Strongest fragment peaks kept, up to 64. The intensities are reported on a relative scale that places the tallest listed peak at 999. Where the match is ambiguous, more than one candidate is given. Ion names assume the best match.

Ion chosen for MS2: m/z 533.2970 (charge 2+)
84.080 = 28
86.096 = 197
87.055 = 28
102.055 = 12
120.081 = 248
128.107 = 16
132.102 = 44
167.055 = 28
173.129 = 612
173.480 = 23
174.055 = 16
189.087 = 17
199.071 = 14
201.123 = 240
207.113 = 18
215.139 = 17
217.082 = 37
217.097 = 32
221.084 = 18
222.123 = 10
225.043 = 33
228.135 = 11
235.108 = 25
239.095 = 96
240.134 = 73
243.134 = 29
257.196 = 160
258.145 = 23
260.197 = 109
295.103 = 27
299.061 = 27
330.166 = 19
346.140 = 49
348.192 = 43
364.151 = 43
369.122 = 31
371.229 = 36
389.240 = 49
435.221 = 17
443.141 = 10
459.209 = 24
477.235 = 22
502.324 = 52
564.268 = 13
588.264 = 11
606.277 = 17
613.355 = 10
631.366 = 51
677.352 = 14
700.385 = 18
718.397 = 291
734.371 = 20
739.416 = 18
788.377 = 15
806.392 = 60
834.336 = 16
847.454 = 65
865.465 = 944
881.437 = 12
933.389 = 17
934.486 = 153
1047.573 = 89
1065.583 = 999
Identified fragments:
* 132.102 = y1 +L
* 260.197 = y2 +K
* 389.240 = y3 +E
* 502.324 = y4 +I
* 631.366 = y5 +E
* 718.397 = y6 +S
* 865.465 = y7 +F
* 201.123 = b2 +SL
* 348.192 = b3 +F
* 435.221 = b4 +S
* 564.268 = b5 +E
* 677.352 = b6 +I
* 806.392 = b7 +E
* 934.486 = b8 +K
* 371.229 = y3-H2O
* 613.355 = y5-H2O
* 700.385 = y6-H2O
* 847.454 = y7-H2O
* 788.377 = b7-H2O
* 173.129 = a2
* 1065.583 = p
* 189.087 = int(SE-CO)
* 199.071 = int(SE-H2O)
* 207.113 = int(FS-CO)
* 215.139 = int(EI-CO)
* 217.082 = int(SE)
* 217.097 = int(FS-H2O)
* 235.108 = int(FS)
* 240.134 = int(EK-H2O)
* 243.134 = int(EI)
* 258.145 = int(EK)
* 330.166 = int(SEI)
* 346.140 = int(FSE-H2O)
* 364.151 = int(FSE)
* 459.209 = int(SEIE)
* 477.235 = int(LFSE)
* 84.080 = imm(K-NH3)
* 86.096 = imm(L/I)
* 102.055 = imm(E)
* 120.081 = imm(F)
Call: SLFSEIEKL [almost certain, 99%]
Modifications: none
Precursor mass error: +3.8 ppm
Intensity explained: 87%
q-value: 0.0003
Observed mass: 1064.579 Da
Order not shown by the fragments: S1-L2

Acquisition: Sample source (organism): Homo sapiens. Conditions of this sample: run type: fraction series; strain: SK-N-MC expressing HLA-A*02:01; material: cells; health: Ewing sarcoma; treatment: untreated; extract: HLA class I peptides (bb7.2 immunoprecipitation); fraction: 3. No protease step here; the peptides were measured undigested. Analysis was carried out on Orbitrap Fusion.